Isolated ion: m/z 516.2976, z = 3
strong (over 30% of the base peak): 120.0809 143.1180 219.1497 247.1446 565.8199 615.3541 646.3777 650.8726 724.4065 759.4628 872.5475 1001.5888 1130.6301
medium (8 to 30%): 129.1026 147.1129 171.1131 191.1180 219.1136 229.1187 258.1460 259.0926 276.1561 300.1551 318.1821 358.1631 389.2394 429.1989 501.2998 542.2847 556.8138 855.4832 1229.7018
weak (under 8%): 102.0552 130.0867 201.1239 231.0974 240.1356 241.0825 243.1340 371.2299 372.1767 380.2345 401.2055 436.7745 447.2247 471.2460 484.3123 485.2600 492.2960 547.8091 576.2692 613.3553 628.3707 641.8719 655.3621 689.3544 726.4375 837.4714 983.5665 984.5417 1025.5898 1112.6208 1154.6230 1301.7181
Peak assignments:
147.1129,y1+ +K
276.1561,y2+ +E
389.2394,y3+ +I
646.3777,y5+ +EK
759.4628,y6+ +I
380.2345,y6++
872.5475,y7+ +L
436.7745,y7++
1001.5888,y8+ +E
501.2998,y8++
1130.6301,y9+ +E
565.8199,y9++
1229.7018,y10+ +V
615.3541,y10++
650.8726,y11++ +A
724.4065,y12++ +F
247.1446,b2+ +VF
318.1821,b3+ +A
129.1026,y1-H2O+
130.0867,y1-NH3+
258.1460,y2-H2O+
371.2299,y3-H2O+
628.3707,y5-H2O+
492.2960,y8-H2O++
1112.6208,y9-H2O+
556.8138,y9-H2O++
641.8719,y11-H2O++
219.1497,a2+
143.1180,internal AV-CO
171.1131,internal AV
191.1180,internal FA-CO
201.1239,internal VE-CO
219.1136,internal FA
229.1187,internal VE
231.0974,internal EE-CO
241.0825,internal EE-H2O
243.1340,internal EL
259.0926,internal EE
300.1551,internal AVE
358.1631,internal VEE
372.1767,internal EEL
429.1989,internal AVEE
447.2247,internal FAVE
471.2460,internal VEEL
484.3123,internal LIEK
485.2600,internal EELI
102.0552,Imm-E
120.0809,Imm-F
Proposed sequence: VFAVEELIEKIEK
Reliability: 50%
Other possibilities: VFAVEEIIEKIEK 50%

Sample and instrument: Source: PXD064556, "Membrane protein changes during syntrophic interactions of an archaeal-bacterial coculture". Organisms in this study: Nitratidesulfovibrio vulgaris str. Hildenborough and Methanococcus maripaludis S2. Recorded for this sample: treatment: monoculture; material: whole cells; medium: CCMA medium, anaerobic, 37 °C; time: stationary phase. The digestion used trypsin. Fragmentation was carried out by HCD, with Orbitrap Exploris 480 as the instrument.